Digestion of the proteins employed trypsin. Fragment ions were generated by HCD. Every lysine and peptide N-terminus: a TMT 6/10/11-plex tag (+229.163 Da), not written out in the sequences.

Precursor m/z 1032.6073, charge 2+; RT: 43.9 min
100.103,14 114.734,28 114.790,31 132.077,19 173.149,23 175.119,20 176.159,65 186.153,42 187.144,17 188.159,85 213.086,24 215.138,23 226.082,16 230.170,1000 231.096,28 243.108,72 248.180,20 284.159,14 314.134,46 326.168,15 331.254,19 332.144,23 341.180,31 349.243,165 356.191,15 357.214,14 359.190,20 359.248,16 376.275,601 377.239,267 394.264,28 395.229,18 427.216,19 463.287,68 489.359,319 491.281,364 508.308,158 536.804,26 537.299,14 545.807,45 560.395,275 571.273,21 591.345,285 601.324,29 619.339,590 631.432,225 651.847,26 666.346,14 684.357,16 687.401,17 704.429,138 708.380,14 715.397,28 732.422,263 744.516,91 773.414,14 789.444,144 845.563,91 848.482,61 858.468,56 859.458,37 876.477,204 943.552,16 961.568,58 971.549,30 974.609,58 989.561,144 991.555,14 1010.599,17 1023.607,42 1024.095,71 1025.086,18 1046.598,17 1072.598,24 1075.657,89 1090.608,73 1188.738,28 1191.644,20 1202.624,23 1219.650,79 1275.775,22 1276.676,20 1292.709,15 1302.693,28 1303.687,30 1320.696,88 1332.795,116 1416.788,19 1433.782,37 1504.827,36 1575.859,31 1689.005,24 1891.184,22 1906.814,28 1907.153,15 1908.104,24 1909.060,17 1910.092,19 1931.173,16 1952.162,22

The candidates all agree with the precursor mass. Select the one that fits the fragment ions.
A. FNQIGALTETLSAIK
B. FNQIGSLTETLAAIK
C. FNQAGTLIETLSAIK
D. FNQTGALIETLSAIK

Choose B, FNQIGSLTETLAAIK.

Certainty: 0.90
Annotated peaks:
cleaved tag 230.170
y(1) 376.275
b(3) 619.339
b(2) 491.281
y(2) 489.359
a(3) 591.345
y(3) 560.395
b(1) 377.239
b(4) 732.422
y(4) 631.432
b(6) 876.477
a(1) 349.243
b(7) 989.561
b(5) 789.444
a(4) 704.429
y(11) 1332.795
y(6) 845.563
y(5) 744.516
y(8) 1075.657
b(10) 1320.696
b(9) 1219.650
b(8) 1090.608
int NQ 243.108
parent-NH3^2 1024.095
a(2) 463.287
a(6) 848.482
y(7) 974.609
a(7) 961.568
b(6)-H2O 858.468
int TET-H2O 314.134
parent-H2O^2 1023.607
b(11) 1433.782
b(6)-NH3 859.458
b(12) 1504.827
b(13) 1575.859
b(7)-H2O 971.549
b(10)-H2O M+1 1303.687
b(3)-H2O 601.324
y(9) 1188.738
b(10)-H2O 1302.693
b(4)-NH3 715.397
int TE 231.096
int TE-H2O 213.086
b(8)-H2O 1072.598
b(9)-NH3 1202.624
int LT 215.138
int TET 332.144
y(10) 1275.775
int GSLT 359.190
int LT-CO 187.144
y(1)-NH3 359.248
a(10) 1292.709
int NQI 356.191
int TLAA 357.214